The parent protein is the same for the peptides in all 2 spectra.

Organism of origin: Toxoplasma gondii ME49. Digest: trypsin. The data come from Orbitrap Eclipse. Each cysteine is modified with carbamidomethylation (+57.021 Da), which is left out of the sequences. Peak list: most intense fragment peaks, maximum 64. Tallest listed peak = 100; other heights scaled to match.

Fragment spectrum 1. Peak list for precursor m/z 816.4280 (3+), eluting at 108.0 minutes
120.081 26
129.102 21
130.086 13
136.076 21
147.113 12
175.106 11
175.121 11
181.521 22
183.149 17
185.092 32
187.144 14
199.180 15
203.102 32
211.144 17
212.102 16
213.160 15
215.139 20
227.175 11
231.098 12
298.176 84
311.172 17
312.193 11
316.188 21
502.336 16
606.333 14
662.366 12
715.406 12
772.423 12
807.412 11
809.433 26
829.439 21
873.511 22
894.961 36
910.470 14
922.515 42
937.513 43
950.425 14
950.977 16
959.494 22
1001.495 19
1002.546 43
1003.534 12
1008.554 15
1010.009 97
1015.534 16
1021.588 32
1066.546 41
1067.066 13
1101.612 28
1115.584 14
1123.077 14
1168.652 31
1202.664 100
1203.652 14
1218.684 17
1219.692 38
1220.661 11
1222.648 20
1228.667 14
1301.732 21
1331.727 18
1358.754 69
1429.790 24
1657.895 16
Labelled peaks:
1202.664 y10
1010.009 y18^2
298.176 b3-H2O
1358.754 y12
1002.546 y8
1066.546 y19^2
894.961 y16^2
203.102 b2
185.092 b2-H2O
1101.612 y9
1429.790 y13
873.511 y7
959.494 y17^2
1301.732 y11
829.439 y15^2
316.188 b3
129.102 y1-H2O
215.139 TL internal
1001.495 y18-NH3^2
950.977 y17-NH3^2
1657.895 y15
502.336 y4
199.180 LL-CO internal
1123.077 y20^2
187.144 TL-CO internal
130.086 y1-NH3
231.098 TE internal
772.423 y14^2
147.113 y1
715.406 y13^2
227.175 LL internal
175.106 a2
Putative IDs: {"TTLLTEMNNAGVTVEEEINKLK": 0.99}

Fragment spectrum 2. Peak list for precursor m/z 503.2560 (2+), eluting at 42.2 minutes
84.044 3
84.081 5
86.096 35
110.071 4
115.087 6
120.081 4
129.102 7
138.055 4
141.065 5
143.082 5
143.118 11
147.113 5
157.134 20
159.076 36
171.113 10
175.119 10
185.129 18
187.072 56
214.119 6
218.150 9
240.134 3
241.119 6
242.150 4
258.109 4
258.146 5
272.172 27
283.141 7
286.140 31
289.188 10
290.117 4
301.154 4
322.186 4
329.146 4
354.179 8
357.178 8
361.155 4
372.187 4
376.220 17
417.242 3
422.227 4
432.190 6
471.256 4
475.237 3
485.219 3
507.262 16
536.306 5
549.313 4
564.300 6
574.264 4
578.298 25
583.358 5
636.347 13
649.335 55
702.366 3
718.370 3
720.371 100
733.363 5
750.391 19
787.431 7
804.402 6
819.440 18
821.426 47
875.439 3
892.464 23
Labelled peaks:
720.371 y8
187.072 b2
649.335 y7
159.076 a2
286.140 b3
578.298 y6
819.440 y9
376.220 y4
507.262 y5
143.118 AV-CO internal
171.113 AV internal
289.188 y3
218.150 y2
357.178 b4
129.102 y1-H2O
214.119 AAA internal
115.087 AA-CO internal
84.081 immonium K-NH3
143.082 AA internal
258.146 a3
147.113 y1
290.117 AMS internal
242.150 AVA internal
361.155 AAMS internal
702.366 y8-H2O
Putative IDs: {"DAVAAAMSAAK": 0.99}
Probable second peptide in the scan: LAANSNLFR (2+, m/z 503.28): y1 175.119, b2 185.129, y2 322.186, y4 549.313, y5 636.347, y6 750.391, y7 821.426, y8 892.464

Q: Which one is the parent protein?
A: Transmembrane protein (TGME49_203600, S8GNF7).

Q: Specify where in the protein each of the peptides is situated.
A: TTLLTEMNNAGVTVEEEINKLK (294-315), DAVAAAMSAAK (371-381).

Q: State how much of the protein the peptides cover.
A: Of 439 residues, they cover 33 (8%).